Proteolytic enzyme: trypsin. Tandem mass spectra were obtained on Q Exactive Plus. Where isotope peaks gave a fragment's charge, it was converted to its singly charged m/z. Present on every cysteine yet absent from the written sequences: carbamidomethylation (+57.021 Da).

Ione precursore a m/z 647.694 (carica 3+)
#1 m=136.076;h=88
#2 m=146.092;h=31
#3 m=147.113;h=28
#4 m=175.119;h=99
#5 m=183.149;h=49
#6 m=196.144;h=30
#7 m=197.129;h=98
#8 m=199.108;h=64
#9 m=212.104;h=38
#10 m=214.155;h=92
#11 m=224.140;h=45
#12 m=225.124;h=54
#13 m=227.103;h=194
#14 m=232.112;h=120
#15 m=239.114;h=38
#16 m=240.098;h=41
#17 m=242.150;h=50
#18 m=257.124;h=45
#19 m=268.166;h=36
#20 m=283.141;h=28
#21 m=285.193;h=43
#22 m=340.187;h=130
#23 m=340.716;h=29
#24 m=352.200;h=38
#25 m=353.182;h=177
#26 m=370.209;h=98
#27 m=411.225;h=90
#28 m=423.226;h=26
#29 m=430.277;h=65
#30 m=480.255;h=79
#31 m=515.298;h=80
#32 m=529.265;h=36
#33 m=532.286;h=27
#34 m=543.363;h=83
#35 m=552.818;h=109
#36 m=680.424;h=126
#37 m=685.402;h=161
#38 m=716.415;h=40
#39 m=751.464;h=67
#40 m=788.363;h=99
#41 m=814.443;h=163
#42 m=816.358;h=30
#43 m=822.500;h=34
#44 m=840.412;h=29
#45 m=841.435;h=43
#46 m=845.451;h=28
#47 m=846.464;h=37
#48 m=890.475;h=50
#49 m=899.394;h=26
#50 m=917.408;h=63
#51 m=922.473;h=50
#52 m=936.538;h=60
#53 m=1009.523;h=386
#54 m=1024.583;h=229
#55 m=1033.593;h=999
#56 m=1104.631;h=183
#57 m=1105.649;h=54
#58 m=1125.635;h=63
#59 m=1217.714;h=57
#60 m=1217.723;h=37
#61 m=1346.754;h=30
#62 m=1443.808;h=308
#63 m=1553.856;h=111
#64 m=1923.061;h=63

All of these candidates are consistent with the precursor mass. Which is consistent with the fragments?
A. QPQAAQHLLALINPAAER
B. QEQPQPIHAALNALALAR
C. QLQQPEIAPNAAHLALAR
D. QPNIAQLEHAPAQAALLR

C = QLQQPEIAPNAAHLALAR.

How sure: almost certain, 99%
Ions assigned:
y10	1033.593
y14	1443.808
internal PE	227.103
y11	1104.631
b3-NH3	353.182
internal PEI	340.187
y6	680.424
y15-H2O	1553.856
y11^2	552.818
y1	175.119
b3	370.209
a2	214.155
internal PEIA	411.225
y5	543.363
b4-H2O	480.255
y7	751.464
y4	430.277
internal PE-CO	199.108
y9	936.538
y12	1217.714
b2-NH3	225.124
b8-H2O	890.475
b2	242.150
internal QQ	257.124
b2-H2O	224.140
internal PN	212.104
b3-H2O	352.200
y8	822.500
y13	1346.754
y6^2	340.716
internal APN	283.141